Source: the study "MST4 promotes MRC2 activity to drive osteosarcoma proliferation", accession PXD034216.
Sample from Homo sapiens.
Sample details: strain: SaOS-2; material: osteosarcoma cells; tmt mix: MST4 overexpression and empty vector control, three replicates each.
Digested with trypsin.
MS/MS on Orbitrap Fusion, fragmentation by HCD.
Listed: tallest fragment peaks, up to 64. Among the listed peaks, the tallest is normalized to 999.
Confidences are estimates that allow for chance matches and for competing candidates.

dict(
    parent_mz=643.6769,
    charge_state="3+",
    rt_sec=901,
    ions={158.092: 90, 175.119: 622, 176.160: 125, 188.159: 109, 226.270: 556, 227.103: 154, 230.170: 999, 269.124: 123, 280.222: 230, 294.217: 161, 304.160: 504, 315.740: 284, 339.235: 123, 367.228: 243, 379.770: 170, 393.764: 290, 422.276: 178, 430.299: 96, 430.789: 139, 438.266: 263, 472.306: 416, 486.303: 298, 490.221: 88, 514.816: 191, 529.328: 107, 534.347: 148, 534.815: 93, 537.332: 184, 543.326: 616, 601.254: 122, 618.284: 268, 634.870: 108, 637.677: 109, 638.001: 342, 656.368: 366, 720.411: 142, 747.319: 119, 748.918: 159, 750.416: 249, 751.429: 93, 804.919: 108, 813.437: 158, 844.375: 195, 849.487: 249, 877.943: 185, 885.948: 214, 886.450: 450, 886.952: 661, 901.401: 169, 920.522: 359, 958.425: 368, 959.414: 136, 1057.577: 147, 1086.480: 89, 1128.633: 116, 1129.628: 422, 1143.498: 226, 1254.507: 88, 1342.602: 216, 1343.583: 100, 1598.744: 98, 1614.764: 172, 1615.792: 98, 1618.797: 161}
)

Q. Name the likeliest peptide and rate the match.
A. [+229.1629]-K[+229.1629]AQGQGGPEQGEER [almost certain, 99%]

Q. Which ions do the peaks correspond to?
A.
158.092 → y1-NH3
175.119 → y1
227.103 → int. PE
230.170 → cleaved tag
294.217 → b1++
304.160 → y2
393.764 → b3++
422.276 → b4++
486.303 → b5++
490.221 → y4
514.816 → b6++
534.815 → b7-NH3++
543.326 → b7++
601.254 → y5-NH3
618.284 → y5
637.677 → prec-H2O+++
638.001 → prec-NH3+++
656.368 → b9++
720.411 → b10++
747.319 → y6
748.918 → b11++
804.919 → b12-NH3++
813.437 → b12++
844.375 → y7
877.943 → b13++
901.401 → y8
958.425 → y9
1086.480 → y10
1143.498 → y11
1342.602 → y13